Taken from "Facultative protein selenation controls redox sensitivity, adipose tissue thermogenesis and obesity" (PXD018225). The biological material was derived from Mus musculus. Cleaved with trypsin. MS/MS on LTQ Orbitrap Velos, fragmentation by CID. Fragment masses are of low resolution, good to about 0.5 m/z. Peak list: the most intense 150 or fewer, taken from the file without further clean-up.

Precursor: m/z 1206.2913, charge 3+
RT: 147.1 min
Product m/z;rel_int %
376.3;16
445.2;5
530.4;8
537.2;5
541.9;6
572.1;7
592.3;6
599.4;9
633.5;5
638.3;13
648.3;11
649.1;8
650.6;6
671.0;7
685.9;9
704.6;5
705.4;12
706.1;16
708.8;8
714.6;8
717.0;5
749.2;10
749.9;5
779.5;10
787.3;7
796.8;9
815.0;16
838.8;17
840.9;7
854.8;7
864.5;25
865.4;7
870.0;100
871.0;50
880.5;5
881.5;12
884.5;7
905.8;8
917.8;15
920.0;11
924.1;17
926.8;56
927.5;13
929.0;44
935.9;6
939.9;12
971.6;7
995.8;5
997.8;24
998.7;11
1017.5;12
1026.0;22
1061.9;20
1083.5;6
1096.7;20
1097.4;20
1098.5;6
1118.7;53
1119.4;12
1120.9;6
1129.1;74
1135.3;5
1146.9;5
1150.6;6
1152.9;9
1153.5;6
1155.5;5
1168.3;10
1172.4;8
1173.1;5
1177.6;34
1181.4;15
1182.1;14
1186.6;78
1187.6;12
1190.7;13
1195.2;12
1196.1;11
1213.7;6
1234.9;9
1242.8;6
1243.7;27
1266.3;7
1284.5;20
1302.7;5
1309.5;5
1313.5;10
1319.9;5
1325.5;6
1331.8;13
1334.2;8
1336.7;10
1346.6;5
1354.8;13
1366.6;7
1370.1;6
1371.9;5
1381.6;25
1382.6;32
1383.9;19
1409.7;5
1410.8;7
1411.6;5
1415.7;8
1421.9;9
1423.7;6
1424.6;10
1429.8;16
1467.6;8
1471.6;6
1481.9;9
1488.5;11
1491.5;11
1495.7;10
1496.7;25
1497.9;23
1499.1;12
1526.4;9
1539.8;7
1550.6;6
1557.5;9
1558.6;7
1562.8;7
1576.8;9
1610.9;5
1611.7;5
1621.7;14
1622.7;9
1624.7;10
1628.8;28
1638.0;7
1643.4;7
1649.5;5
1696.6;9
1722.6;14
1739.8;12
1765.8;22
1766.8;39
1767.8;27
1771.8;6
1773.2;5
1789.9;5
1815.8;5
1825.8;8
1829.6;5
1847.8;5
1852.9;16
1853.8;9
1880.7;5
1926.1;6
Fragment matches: 537.2 y4, 705.4 b10²⁺, 870.0 b13²⁺, 880.5 y7, 926.8 b14²⁺, 927.5 b6-H2O, 929.0 y24³⁺, 939.9 y16²⁺, 1026.0 b16²⁺, 1118.7 b18²⁺, 1177.6 b8-H2O, 1284.5 y10, 1336.7 y23²⁺, 1381.6 y11, 1409.7 b10, 1496.7 y12 or b11, 1550.6 y13-NH3, 1576.8 b26²⁺, 1638.0 y28²⁺, 1765.8 y15
Candidates, best first:
1. (tmt)-LMQDDLHIVDSLELPTADPQYLTELAQYR 90%
Chemical formula: C158[13C]4H255N38[15N]O52S | Calculated monoisotopic mass: 3615.8334 Da | Error: +5.2 ppm | Cleavages seen: 12 of 28 | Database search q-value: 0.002 | Protein's organism: Mus musculus | Measured neutral mass: 3615.852 Da